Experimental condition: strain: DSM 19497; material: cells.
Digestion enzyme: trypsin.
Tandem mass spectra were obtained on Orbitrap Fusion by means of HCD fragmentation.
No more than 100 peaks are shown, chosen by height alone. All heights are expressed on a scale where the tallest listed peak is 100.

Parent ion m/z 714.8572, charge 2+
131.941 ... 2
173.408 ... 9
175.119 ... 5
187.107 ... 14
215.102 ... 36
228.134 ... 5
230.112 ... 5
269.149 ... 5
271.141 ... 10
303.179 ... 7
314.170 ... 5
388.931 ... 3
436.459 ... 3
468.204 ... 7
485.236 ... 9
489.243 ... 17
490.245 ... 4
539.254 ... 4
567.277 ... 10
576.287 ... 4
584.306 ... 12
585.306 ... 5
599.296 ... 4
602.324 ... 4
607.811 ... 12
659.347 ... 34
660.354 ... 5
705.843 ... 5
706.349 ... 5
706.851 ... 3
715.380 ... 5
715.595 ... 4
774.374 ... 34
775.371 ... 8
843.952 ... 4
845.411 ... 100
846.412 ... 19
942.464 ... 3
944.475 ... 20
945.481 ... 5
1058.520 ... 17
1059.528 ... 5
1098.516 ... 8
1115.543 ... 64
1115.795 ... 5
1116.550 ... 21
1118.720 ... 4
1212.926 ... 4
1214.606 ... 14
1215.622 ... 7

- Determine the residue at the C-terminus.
  Arginine [R].

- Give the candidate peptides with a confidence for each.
  DVVGNVADGLGEQR
Reliability: 0.99

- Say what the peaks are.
  175.12 is y_1, 187.11 is a_2, 215.10 is b_2, 228.13 is internal GLG, 271.14 is internal VGN, 303.18 is y_2, 314.17 is b_3, 468.20 is b_5-NH3, 485.24 is b_5, 489.24 is y_4, 490.25 is y_4 iso1, 567.28 is b_6-NH3, 584.31 is b_6, 585.31 is b_6 iso1, 599.30 is y_12-NH3^2+, 602.32 is y_5, 607.81 is y_12^2+, 659.35 is y_6, 660.35 is y_6 iso1, 705.84 is precursor-H2O^2+, 706.35 is precursor-H2O^2+ iso1, 706.85 is precursor-H2O^2+ iso2, 774.37 is y_7, 775.37 is y_7 iso1, 845.41 is y_8, 846.41 is y_8 iso1, 944.48 is y_9, 945.48 is y_9 iso1, 1058.52 is y_10, 1059.53 is y_10 iso1, 1098.52 is y_11-NH3, 1115.54 is y_11, 1116.55 is y_11 iso1, 1214.61 is y_12

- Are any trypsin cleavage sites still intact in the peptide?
  No site was missed.

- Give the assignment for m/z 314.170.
  The m/z 314.170 peak is b_3, meaning the first 3 residues (DVV), charge 1+.

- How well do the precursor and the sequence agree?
  Calculated m/z 714.8575 implies an error of -0.4 ppm.

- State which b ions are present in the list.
  b2, b3, b5 and b6.